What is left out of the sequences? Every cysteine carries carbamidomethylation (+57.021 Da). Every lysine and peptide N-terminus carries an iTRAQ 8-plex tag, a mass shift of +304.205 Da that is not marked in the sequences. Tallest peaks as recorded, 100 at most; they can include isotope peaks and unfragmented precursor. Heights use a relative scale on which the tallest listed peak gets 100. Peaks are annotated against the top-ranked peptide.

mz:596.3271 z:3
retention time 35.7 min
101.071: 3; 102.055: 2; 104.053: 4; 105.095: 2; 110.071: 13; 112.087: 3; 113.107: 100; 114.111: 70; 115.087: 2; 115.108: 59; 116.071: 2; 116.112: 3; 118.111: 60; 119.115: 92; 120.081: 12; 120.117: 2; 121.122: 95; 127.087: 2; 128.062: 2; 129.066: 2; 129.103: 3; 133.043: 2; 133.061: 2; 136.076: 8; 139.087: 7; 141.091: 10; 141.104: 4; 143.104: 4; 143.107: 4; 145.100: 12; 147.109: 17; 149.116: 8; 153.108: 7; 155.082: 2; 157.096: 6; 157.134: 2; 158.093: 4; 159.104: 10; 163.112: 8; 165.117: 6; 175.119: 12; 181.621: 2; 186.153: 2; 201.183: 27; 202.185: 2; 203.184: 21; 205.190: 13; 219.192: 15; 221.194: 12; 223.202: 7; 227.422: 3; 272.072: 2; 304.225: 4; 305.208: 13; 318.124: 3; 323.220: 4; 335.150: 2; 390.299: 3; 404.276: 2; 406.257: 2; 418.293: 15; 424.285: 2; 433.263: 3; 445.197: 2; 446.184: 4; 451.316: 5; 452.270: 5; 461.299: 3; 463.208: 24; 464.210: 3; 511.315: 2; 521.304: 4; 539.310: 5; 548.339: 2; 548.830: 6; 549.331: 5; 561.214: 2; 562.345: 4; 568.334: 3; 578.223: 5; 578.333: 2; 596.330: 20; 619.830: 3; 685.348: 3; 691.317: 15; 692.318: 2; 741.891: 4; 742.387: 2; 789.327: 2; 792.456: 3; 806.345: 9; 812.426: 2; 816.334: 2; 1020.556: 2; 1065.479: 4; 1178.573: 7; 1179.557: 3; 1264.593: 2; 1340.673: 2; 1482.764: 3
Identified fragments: 101.071 (immonium Q), 104.053 (immonium M), 112.087 (immonium R-NH3), 113.107 (reporter ion), 114.111 (reporter ion), 115.108 (reporter ion), 116.112 (reporter ion), 118.111 (reporter ion), 119.115 (reporter ion), 120.117 (reporter ion), 121.122 (reporter ion), 133.043 (immonium C(cam)), 158.093 (y1-NH3), 175.119 (y1), 318.124 (y2-NH3), 335.150 (y2), 390.299 (a1), 418.293 (b1), 445.197 (y3-H2O), 446.184 (y3-NH3), 463.208 (y3), 464.210 (y3 iso1), 548.830 (b4^2), 549.331 (b4^2 iso1), 561.214 (y4-NH3), 596.330 (precursor^3), 619.830 (y7^2), 685.348 (y8^2), 691.317 (y5), 692.318 (y5 iso1), 789.327 (y6-NH3), 792.456 (int(MKDL)), 806.345 (y6)
Match: IMKDLDQCR (high, 99%)
Modified residues: only the fixed ones; Elemental formula: C61[13C]14H131N21[15N]2O22S2; Calculated monoisotopic mass: 1785.9691 Da; Precursor mass error: -5.4 ppm; Matched intensity: 63%; Backbone bonds with an ion: 7 of 8; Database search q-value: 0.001; Stretches of unproven order: L5-D6

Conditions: Sample source (organism): Capra hircus. The sample: strain: Anhui white goat; material: ovary; itraq mix: prepubertal and pubertal ovaries. Enzyme used for proteolysis: trypsin. Acquisition instrument: Q Exactive HF.